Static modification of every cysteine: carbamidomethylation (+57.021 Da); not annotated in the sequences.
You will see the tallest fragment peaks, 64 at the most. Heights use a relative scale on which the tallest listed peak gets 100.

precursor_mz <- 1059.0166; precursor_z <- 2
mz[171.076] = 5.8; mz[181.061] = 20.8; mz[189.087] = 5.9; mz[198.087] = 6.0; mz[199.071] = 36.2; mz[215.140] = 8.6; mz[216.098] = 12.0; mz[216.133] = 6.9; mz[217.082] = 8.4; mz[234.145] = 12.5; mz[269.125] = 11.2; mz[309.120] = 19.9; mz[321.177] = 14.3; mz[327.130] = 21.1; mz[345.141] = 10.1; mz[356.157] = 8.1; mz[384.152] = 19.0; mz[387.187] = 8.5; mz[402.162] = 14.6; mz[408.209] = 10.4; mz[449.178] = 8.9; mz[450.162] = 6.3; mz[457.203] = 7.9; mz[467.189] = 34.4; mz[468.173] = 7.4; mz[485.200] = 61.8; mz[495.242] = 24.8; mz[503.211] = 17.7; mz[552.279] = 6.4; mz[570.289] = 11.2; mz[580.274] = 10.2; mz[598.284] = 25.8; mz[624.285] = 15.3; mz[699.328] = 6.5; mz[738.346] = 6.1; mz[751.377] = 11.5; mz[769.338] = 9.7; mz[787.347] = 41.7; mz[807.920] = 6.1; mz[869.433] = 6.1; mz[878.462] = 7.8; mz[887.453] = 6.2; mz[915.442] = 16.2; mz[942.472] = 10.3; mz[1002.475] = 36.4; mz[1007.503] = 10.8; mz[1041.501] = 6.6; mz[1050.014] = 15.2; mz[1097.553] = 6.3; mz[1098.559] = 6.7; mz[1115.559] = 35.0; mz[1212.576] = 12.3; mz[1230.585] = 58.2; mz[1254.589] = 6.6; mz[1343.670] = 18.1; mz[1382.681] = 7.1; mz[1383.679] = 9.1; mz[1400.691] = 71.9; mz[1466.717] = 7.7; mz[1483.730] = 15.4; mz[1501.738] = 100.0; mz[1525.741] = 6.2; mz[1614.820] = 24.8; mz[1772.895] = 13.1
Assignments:
234.145,y2
321.177,y3
408.209,y4
495.242,y5
624.285,y6
787.347,y7
915.442,y8
1230.585,y11
1343.670,y12
1400.691,y13
1501.738,y14
751.377,y14++
1614.820,y15
807.920,y15++
1772.895,y17
217.082,b2
345.141,b3
402.162,b4
503.211,b5
887.453,b9
1002.475,b10
1115.559,b11
216.133,y2-H2O
769.338,y7-H2O
1212.576,y11-H2O
1382.681,y13-H2O
1483.730,y14-H2O
942.472,y18-NH3++
199.071,b2-H2O
327.130,b3-H2O
384.152,b4-H2O
485.200,b5-H2O
598.284,b6-H2O
699.328,b7-H2O
869.433,b9-H2O
1097.553,b11-H2O
189.087,a2
1050.014,precursor-H2O++
198.087,internal-SQ-H2O
215.140,internal-TI
216.098,internal-SQ
387.187,internal-TGID
1098.559,b11-H2O 13C
1383.679,y13-H2O 13C
Peptide candidates:
  [+42.0106]-SSQGTITGIDLSKYESSSSK: 0.90
Elemental formula: C88H145N23O37
Precursor error: +0.7 ppm
Cleavages seen: 17 of 19
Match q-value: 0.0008
Taxon: Flavobacterium johnsoniae
Precursor neutral mass: 2116.019 Da

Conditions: Species: Flavobacterium johnsoniae UW101. The sample: strain: UW101; extract: SDS-PAGE gel bands, trypsin digest. Digestion enzyme: trypsin. The mass spectrometer was Orbitrap Fusion Lumos.